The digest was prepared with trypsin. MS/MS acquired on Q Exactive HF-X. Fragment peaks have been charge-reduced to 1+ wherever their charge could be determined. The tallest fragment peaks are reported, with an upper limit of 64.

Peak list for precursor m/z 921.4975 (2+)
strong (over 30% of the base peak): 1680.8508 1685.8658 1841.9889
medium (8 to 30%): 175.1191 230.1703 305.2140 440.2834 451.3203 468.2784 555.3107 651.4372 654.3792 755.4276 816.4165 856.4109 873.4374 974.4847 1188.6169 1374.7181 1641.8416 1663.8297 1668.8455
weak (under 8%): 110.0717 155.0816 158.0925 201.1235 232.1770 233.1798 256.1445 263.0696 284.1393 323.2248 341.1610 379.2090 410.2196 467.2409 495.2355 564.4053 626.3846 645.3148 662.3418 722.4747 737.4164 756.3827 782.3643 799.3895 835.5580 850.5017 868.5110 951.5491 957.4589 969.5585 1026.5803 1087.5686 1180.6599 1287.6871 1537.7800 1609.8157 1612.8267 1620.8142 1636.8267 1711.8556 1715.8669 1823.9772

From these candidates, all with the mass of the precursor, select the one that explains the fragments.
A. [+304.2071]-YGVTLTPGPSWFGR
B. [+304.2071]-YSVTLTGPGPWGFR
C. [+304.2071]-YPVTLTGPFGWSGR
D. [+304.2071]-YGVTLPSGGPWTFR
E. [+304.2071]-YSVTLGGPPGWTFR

Final answer: B, [+304.2071]-YSVTLTGPGPWGFR. The b and y ions that match come to 4 for A, 18 for B, 3 for C, 3 for D and 11 for E.

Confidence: 0.99
Fragment assignments: 158.0925 [y1-NH3]; 175.1191 [y1]; 305.2140 [whole tag]; 341.1610 [internal GPW]; 379.2090 [y3]; 440.2834 [a1]; 468.2784 [b1]; 495.2355 [internal PGPWG]; 555.3107 [b2]; 626.3846 [a3]; 645.3148 [y5-NH3]; 654.3792 [b3]; 662.3418 [y5]; 737.4164 [b4-H2O]; 755.4276 [b4]; 799.3895 [y7-NH3]; 816.4165 [y7]; 850.5017 [b5-H2O]; 856.4109 [y8-NH3]; 868.5110 [b5]; 873.4374 [y8]; 951.5491 [b6-H2O]; 957.4589 [y9-NH3]; 969.5585 [b6]; 974.4847 [y9]; 1026.5803 [b7]; 1087.5686 [y10]; 1180.6599 [b9]; 1188.6169 [y11]; 1287.6871 [y12]; 1374.7181 [y13]; 1841.9889 [parent]